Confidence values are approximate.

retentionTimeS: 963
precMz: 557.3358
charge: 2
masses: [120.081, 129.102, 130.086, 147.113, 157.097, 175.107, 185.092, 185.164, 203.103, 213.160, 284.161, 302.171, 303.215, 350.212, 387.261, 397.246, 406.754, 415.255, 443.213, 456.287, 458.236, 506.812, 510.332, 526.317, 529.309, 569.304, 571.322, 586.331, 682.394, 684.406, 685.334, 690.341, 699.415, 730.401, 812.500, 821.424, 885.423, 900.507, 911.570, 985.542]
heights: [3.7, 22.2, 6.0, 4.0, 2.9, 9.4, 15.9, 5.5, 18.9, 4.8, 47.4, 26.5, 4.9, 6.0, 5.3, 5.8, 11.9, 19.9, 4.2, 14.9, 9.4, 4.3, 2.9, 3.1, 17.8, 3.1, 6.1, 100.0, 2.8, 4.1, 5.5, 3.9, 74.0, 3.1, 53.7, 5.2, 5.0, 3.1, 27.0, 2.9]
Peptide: TTVLLGPERK - 0.99
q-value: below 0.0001 | From protein: Iron-containing alcohol dehydrogenase (Celly_2580, F0RIQ3) | Organism: Cellulophaga lytica
Peak labels: y1 at 147.113, y2 at 303.215, y4 at 529.309, y5 at 586.331, y6 at 699.415, y6^2 at 350.212, y7 at 812.500, y7^2 at 406.754, y8 at 911.570, y8^2 at 456.287, y9^2 at 506.812, b2 at 203.103, b3 at 302.171, b4 at 415.255, y1-H2O at 129.102, y1-NH3 at 130.086, y5-NH3 at 569.304, y6-NH3 at 682.394, b2-H2O at 185.092, b3-H2O at 284.161, b4-H2O at 397.246, b5-H2O at 510.332, a2 at 175.107, a4 at 387.261, int. VL-CO at 185.164, int. VL at 213.160

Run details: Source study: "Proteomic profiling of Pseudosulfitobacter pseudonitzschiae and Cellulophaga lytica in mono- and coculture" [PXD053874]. The study's record names Cellulophaga lytica and Pseudosulfitobacter pseudonitzschiae. Conditions of this sample: material: cells from agar colonies; medium: RMAR agar (1.2% agar). The protease used was trypsin. Instrument: Orbitrap Exploris 480; fragmentation: HCD.